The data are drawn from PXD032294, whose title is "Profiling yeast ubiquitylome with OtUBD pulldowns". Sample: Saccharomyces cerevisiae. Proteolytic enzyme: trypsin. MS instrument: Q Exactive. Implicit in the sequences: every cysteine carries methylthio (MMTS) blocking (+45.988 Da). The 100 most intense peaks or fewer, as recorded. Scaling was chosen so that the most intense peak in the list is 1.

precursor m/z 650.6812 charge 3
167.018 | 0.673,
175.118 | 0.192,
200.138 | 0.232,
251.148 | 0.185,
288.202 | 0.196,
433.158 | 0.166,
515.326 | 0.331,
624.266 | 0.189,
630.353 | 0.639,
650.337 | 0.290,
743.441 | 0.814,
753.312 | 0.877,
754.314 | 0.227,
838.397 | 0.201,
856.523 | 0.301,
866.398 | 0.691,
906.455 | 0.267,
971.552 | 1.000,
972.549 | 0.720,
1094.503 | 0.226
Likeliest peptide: HLSGNDEIIDLIDNLLR
Assignment confidence: confident
Modified residues: none | Molecular formula: C84H140N24O29 | Calculated mass: 1949.0218 Da | Precursor mass error: -0.0 ppm | Intensity explained: 81% | Cleavages seen: 11 of 16 | Protein match: Casein kinase II subunit alpha (CKA1, P15790) | Location: 329-345 | Measured neutral mass: 1949.022 Da | Residues the ladder does not order: H1-L2, S3-D6, N14-L15
Fragment assignments:
y8 971.552
b7 753.312
y6 743.441
y8 M+1 972.549
b8 866.398
y5 630.353
y4 515.326
y7 856.523
b7 M+1 754.314
b10 1094.503
a8 838.397
y2 288.202
y1 175.118
b6 624.266
b2 251.148